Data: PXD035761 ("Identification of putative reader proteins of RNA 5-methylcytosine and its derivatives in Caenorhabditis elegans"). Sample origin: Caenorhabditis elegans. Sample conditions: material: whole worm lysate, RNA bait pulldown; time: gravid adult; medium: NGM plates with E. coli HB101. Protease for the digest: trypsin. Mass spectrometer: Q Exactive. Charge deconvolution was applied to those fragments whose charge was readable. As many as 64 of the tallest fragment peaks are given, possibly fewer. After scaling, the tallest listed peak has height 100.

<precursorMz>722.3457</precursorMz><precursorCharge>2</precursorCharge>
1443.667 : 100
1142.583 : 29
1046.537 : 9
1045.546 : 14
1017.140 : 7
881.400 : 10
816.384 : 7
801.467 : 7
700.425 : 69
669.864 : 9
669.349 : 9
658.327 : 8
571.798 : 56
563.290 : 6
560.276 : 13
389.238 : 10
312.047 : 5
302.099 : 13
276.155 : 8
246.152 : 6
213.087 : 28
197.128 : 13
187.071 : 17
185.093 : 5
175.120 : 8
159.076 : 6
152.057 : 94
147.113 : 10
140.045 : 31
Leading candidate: ADDPDETPTILEK
Posterior probability: 0.99
Alternatives: none
Modifications: none
Elemental formula: C61H98N14O26
Monoisotopic mass: 1442.6777 Da
Intensity explained: 46%
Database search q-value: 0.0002
Species: Caenorhabditis elegans
Neutral mass: 1442.677 Da
Order not shown by the fragments: A1-D2, D5-E6, P8-I10
Peak assignments: 147.113 y1 +K, 276.155 y2 +E, 389.238 y3 +L, 700.425 y6 +PTI, 801.467 y7 +T, 1045.546 y9 +DE, 1142.583 y10 +P, 571.798 y10²⁺, 187.071 b2 +AD, 302.099 b3 +D, 563.290 y10-NH3²⁺, 159.076 a2, 185.093 int(DP-CO), 213.087 int(DP)